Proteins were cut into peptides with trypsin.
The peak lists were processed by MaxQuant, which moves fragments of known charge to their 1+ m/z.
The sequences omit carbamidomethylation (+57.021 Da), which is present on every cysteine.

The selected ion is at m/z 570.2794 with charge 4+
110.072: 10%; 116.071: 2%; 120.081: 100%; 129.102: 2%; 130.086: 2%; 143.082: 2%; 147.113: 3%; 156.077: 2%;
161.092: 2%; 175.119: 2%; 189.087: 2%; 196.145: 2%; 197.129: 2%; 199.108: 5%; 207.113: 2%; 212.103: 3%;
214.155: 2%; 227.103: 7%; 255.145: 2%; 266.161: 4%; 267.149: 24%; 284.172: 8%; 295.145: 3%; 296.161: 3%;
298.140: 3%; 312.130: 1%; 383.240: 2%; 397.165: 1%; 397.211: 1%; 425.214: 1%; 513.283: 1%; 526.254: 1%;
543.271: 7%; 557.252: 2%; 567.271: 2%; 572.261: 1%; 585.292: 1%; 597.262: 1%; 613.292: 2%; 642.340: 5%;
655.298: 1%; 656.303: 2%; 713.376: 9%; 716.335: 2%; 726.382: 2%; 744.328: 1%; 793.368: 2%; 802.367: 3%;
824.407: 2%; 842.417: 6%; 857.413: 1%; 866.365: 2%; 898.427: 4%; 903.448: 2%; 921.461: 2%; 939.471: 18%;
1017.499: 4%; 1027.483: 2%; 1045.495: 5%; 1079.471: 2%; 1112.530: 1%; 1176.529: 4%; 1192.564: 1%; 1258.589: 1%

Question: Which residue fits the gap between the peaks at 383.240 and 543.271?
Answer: Measured gap 160.031 versus residue mass 160.031: a match to cysteine (C) with carbamidomethylation.

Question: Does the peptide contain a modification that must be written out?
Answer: Negative.

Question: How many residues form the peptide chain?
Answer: Peptide length = 20 residues.

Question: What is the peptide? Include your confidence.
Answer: FFSTLSSHLDGFPEAVCVHK
Match probability: 99%

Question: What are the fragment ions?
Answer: 120.081 imm(F) | 267.149 a2 | 939.471 y8 | 110.072 imm(H) | 713.376 y6 | 284.172 y2 | 543.271 y4 | 227.103 internal-PE | 842.417 y7 | 199.108 internal-PE-28 | 642.340 y5 | 266.161 y2-18 | 298.140 internal-PEA | 295.145 b2 | 147.113 y1 | 656.303 internal-PEAVCV | 189.087 internal-ST | 824.407 y7-18 | 161.092 internal-ST-28 | 129.102 y1-18 | 921.461 y8-18 | 383.240 y3 | 130.086 y1-17 | 312.130 internal-SSH | 1192.564 b11 | 397.165 internal-CVH | 397.211 internal-PEAV | 425.214 internal-LSSH | 1258.589 y11

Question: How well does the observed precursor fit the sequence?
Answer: The calculated m/z equals 570.2795; accordingly, the error equals -0.2 ppm.